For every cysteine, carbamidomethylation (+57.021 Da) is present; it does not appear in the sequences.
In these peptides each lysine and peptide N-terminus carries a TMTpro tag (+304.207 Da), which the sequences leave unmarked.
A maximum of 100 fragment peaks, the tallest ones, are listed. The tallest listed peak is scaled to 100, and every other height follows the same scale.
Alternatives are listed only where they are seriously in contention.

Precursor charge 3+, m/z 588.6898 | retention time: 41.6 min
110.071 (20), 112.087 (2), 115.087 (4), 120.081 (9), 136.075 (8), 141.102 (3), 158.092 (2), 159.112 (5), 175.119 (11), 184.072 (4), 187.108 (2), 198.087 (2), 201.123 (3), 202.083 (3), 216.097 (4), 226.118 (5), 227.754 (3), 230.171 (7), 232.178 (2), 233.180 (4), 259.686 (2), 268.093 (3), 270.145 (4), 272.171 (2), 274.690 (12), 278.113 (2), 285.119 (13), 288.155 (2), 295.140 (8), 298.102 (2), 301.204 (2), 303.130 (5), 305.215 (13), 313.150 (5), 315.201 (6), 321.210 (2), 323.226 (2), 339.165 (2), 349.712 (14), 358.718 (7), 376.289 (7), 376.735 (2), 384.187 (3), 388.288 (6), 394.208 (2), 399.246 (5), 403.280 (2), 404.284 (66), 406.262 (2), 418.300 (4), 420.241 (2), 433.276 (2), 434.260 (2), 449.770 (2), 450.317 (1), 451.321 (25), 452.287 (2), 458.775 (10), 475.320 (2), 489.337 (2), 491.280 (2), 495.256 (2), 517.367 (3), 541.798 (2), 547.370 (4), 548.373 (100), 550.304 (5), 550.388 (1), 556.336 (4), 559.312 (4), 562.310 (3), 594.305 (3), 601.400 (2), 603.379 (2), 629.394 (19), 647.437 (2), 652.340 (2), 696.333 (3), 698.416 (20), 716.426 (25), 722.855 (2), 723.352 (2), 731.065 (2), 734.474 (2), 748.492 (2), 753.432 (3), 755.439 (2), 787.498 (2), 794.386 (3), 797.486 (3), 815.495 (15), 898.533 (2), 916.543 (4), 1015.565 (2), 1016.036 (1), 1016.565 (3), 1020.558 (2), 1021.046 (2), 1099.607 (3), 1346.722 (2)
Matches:
1. VPQSVTNSVPK, probability 99%
Cleavages seen: 9 of 10
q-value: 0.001
Taxon: Homo sapiens
Order taken from the database: P2-Q3
Ions assigned: int(SV-CO) = 159.112, int(NS-H2O) = 184.072, int(SV) = 187.108, int(QS-H2O) = 198.087, int(VT) = 201.123, int(NS) = 202.083, int(QS) = 216.097, int(PQ) = 226.118, int(SVT-H2O) = 270.145, y2²⁺ = 274.690, int(TNS-H2O) = 285.119, int(SVT) = 288.155, int(PQS-H2O) = 295.140, int(TNS) = 303.130, intact tag = 305.215, int(PQS) = 313.150, a1 = 376.289, b1 = 404.284, y1 = 451.321, y2 = 548.373, a3 = 601.400, b3 = 629.394, y3 = 647.437, b4-H2O = 698.416, b4 = 716.426, y4 = 734.474, a5 = 787.498, b5-H2O = 797.486, b5 = 815.495, b6-H2O = 898.533, b6 = 916.543, b8-H2O = 1099.607

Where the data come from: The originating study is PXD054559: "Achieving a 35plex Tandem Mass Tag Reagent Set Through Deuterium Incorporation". Sampled organism(s): Homo sapiens. Recorded for this sample: material: cells. Proteins were cut into peptides with trypsin. Method used for fragmentation: HCD.